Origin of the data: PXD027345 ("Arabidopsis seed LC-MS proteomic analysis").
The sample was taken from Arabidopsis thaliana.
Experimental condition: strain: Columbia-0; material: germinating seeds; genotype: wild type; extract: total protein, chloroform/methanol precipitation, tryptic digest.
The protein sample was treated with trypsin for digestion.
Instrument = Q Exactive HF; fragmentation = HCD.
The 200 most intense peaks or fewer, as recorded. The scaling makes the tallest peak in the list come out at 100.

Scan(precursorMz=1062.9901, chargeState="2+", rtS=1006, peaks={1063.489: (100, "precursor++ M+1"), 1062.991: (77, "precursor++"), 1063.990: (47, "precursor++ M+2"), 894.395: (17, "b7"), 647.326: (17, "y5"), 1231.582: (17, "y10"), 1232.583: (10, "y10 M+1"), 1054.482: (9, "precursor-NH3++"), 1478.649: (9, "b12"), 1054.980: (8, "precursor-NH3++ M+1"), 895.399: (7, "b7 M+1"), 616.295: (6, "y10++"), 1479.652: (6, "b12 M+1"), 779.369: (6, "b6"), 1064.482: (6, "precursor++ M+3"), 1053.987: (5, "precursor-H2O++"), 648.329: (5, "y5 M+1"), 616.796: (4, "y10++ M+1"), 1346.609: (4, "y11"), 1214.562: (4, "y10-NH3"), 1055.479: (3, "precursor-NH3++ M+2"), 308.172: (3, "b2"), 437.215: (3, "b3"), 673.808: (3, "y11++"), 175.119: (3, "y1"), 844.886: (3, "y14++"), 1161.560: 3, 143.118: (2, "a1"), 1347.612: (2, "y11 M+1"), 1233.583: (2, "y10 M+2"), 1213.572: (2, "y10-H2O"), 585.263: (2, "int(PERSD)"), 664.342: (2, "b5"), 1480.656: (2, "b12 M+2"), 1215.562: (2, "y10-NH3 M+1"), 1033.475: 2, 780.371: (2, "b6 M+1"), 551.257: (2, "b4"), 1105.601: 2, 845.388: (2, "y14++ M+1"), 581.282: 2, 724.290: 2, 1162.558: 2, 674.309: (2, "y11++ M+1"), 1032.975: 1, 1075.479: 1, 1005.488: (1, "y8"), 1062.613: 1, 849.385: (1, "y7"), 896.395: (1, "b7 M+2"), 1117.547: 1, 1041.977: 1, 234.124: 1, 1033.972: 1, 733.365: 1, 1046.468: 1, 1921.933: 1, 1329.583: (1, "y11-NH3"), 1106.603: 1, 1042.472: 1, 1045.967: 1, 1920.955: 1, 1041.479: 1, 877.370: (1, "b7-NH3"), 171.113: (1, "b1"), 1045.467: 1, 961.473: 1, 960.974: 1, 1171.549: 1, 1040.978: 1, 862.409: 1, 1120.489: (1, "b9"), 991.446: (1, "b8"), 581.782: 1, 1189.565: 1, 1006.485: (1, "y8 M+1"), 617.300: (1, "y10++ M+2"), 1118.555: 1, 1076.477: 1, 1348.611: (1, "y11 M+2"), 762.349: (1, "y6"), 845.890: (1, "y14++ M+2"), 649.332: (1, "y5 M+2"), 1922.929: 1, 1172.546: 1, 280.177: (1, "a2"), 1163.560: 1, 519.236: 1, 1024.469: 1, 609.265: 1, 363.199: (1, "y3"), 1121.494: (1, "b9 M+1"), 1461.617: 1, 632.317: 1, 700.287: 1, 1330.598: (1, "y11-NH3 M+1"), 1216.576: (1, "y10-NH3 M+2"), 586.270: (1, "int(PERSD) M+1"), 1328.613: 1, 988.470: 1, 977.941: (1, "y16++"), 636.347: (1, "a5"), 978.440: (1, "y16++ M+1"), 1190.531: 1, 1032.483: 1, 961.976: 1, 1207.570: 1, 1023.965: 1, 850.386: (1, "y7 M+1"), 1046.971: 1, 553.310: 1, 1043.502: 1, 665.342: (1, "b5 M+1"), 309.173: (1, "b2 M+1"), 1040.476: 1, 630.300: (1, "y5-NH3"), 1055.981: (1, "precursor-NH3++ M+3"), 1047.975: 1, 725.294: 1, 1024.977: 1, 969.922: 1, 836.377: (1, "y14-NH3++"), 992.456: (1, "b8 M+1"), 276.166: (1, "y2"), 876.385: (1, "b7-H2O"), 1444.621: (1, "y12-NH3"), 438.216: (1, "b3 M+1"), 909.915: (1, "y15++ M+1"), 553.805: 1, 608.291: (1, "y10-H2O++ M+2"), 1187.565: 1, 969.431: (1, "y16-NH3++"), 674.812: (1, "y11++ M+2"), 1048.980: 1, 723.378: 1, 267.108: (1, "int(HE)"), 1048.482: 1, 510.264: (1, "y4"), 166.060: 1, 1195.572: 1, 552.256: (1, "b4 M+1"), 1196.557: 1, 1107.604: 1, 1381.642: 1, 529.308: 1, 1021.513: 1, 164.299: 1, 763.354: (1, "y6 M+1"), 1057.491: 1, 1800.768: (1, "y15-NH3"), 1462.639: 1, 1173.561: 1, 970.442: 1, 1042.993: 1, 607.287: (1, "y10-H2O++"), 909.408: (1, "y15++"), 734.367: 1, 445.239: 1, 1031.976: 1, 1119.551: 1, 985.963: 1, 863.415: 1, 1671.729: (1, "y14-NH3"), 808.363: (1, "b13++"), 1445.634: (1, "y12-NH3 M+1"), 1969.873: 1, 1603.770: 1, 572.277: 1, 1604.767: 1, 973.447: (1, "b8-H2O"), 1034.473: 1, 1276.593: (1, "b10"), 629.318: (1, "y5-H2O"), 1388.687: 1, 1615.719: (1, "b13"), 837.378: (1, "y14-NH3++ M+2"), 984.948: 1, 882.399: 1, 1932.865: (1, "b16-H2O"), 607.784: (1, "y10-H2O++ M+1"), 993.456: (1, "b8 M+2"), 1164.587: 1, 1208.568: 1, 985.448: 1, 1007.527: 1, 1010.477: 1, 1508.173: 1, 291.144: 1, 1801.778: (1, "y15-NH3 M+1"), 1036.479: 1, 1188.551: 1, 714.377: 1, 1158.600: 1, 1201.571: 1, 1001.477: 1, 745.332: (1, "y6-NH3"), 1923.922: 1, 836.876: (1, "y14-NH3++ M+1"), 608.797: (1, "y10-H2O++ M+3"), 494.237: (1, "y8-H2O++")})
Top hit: [+57.0215]-IHENIDDPERSDHFSTR [highly likely]
Monoisotopic mass: 2123.9621 Da | Precursor neutral mass: 2123.966 Da